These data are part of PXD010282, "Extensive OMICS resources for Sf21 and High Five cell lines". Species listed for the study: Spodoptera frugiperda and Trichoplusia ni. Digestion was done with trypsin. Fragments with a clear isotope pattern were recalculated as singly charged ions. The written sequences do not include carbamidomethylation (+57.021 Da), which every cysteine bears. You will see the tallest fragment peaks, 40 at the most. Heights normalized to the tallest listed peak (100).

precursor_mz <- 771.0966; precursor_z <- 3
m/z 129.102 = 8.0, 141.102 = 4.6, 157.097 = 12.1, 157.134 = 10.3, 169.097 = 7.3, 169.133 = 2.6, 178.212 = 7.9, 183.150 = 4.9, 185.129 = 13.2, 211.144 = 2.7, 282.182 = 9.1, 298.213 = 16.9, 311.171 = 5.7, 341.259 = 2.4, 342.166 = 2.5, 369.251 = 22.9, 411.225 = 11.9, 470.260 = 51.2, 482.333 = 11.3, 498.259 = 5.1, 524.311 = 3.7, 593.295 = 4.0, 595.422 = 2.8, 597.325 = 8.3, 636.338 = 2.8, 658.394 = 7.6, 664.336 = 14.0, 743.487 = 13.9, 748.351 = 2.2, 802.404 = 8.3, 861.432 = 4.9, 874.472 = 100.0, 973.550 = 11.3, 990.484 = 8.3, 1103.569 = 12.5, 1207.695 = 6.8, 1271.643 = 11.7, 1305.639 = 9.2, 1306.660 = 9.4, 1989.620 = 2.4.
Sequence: AIIAIITNPVNSMVPIASEVMK
Confidence: 99%
Alternative assignments: none
Modified residues: none | Molecular formula: C103H179N25O30S2 | Mass error: -0.5 ppm | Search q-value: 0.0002 | Source protein: Malate dehydrogenase (LOC113495992, A0A7E5VRR1) | Organism: Trichoplusia ni | Observed mass: 2310.268 Da
Fragment assignments:
y8 874.472
b4 369.251
b3 298.213
y6 664.336
b2 185.129
y9 973.550
b5 482.333
a2 157.134
y12 1305.639
internal-PIA 282.182
internal-PIASEV 597.325
y1-H2O 129.102
b12 1207.695
internal-NPV 311.171
internal-PIASE 498.259
internal-PI-CO 183.150
y5 593.295
b6 595.422
internal-PI 211.144